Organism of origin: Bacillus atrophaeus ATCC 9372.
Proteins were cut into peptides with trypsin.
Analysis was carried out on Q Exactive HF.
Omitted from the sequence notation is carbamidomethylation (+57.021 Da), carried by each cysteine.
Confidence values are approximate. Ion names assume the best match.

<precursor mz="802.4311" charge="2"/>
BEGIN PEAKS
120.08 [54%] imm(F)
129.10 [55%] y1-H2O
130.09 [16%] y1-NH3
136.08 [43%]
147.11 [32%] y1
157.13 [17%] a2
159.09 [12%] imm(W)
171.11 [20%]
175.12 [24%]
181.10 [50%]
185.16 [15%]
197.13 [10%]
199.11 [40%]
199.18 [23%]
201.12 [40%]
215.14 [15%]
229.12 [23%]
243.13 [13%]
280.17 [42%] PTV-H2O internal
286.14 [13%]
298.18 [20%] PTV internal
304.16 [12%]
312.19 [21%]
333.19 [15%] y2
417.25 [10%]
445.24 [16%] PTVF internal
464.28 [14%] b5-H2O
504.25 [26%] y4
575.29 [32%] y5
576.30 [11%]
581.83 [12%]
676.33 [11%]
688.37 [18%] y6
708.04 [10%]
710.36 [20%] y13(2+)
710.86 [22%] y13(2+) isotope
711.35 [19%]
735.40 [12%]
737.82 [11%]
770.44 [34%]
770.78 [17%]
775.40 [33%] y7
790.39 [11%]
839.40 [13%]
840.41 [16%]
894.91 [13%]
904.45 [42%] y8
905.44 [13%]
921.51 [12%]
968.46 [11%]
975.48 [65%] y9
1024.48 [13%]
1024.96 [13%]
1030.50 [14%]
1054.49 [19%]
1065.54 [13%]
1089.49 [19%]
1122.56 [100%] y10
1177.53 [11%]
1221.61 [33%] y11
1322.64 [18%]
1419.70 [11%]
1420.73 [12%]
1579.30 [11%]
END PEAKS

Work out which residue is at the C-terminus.
K = lysine.

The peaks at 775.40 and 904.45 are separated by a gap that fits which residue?
Observed difference: 129.05. Matching residue: glutamate (E). Residue mass: 129.04.

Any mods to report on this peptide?
None.

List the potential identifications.
IAPTVFAESLAGNWK (high)

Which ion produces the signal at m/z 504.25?
m/z 504.25 is assigned as y4, that is, the last 4 residues (GNWK), charge 1+.

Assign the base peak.
That peak, m/z 1122.56, is y10: the last 10 residues (FAESLAGNWK), charge 1+.